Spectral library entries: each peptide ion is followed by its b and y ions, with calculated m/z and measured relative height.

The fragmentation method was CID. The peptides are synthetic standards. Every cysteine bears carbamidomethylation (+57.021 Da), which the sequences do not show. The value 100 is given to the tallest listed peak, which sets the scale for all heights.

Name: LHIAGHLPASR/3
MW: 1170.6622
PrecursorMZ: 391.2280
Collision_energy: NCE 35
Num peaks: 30
126.079 1 b2²⁺
167.098 1 y3²⁺
175.119 2 y1
215.624 20 y4²⁺
218.139 1 b4²⁺
251.150 27 b2
262.151 2 y2
272.166 8 y5²⁺
315.180 42 b6²⁺
333.188 4 y3
340.696 2 y6²⁺
364.234 6 b3
369.206 4 y7²⁺
371.722 79 b7²⁺
404.725 9 y8²⁺
420.248 1 b8²⁺
430.241 100 y4
435.271 1 b4
461.267 90 y9²⁺
492.293 5 b5
499.283 1 b10²⁺
529.796 3 y10²⁺
543.325 7 y5
629.352 29 b6
680.384 1 y6
737.405 1 y7
742.436 6 b7
808.442 1 y8
839.489 1 b8
910.526 1 b9

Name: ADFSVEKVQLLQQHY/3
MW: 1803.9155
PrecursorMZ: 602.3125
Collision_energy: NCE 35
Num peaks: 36
182.081 7 y1
187.071 5 b2
224.103 1 y3²⁺
288.132 2 y4²⁺
319.140 3 y2
334.140 9 b3
344.674 8 y5²⁺
389.193 2 b7²⁺
401.216 7 y6²⁺
421.172 8 b4
438.727 5 b8²⁺
447.199 17 y3
465.246 8 y7²⁺
502.756 36 b9²⁺
520.240 20 b5
559.298 18 b10²⁺
575.257 42 y4
578.827 21 y9²⁺
615.840 10 b11²⁺
643.349 90 y10²⁺
649.283 4 b6
679.869 12 b12²⁺
688.341 23 y5
692.883 76 y11²⁺
736.399 100 y12²⁺
743.899 5 b13²⁺
777.378 6 b7
801.425 26 y6
809.933 42 y13²⁺
812.428 77 b14²⁺
867.446 8 y14²⁺
876.446 9 b8
929.484 3 y7
1004.505 7 b9
1117.589 6 b10
1230.673 1 b11

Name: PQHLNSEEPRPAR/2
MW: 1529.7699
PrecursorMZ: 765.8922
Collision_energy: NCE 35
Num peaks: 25
226.119 6 b2
343.209 10 y3
363.178 1 b3
363.206 1 y6²⁺
403.693 2 b7²⁺
476.262 18 b4
499.310 1 y4
590.305 7 b5
596.363 100 y5
643.318 4 b11²⁺
653.337 37 y11²⁺
677.337 9 b6
678.836 11 b12²⁺
717.366 47 y12²⁺
725.405 39 y6
806.379 13 b7
854.448 1 y7
935.422 61 b8
941.480 7 y8
1032.474 2 b9
1055.523 6 y9
1168.607 1 y10
1188.576 10 b10
1285.628 6 b11
1356.666 6 b12

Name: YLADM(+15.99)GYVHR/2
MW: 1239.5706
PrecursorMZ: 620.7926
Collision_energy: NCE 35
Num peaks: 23
175.119 2 y1
277.155 31 b2
312.178 25 y2
316.169 1 y5²⁺
348.192 8 b3
389.687 23 y6²⁺
411.246 31 y3
447.200 12 y7²⁺
463.219 24 b4
482.719 100 y8²⁺
533.737 1 b9²⁺
539.261 34 y9²⁺
574.310 11 y4
610.254 7 b5
631.331 35 y5
667.276 3 b6
778.366 55 y6
830.339 11 b7
893.393 34 y7
929.407 9 b8
964.431 82 y8
1066.466 21 b9
1077.515 1 y9

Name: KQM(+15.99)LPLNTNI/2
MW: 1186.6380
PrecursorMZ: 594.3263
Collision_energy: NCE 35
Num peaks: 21
246.145 7 y2
257.161 1 b2
307.670 1 b5²⁺
347.193 9 y3
364.212 1 b6²⁺
404.196 5 b3
421.234 2 b7²⁺
461.235 11 y4
471.758 6 b8²⁺
517.280 100 b4
528.779 38 b9²⁺
574.320 2 y5
614.333 2 b5
671.372 77 y6
727.417 18 b6
784.456 6 y7
841.460 19 b7
931.492 3 y8
942.508 20 b8
1056.551 2 b9
1059.550 1 y9

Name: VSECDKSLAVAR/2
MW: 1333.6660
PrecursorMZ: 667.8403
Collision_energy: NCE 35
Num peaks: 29
187.108 1 b2
246.156 8 y2
316.150 1 b3
345.224 8 y3
360.155 1 b6²⁺
372.740 3 y7²⁺
416.262 17 y4
430.253 1 y8²⁺
476.181 3 b4
495.732 1 b9²⁺
510.269 43 y9²⁺
529.346 19 y5
545.266 1 b10²⁺
574.790 39 y10²⁺
580.784 1 b11²⁺
591.208 16 b5
616.378 55 y6
618.306 100 y11²⁺
719.303 5 b6
744.473 40 y7
806.335 6 b7
859.500 27 y8
919.419 5 b8
990.456 6 b9
1019.530 17 y9
1089.525 8 b10
1148.573 7 y10
1160.562 5 b11
1235.605 2 y11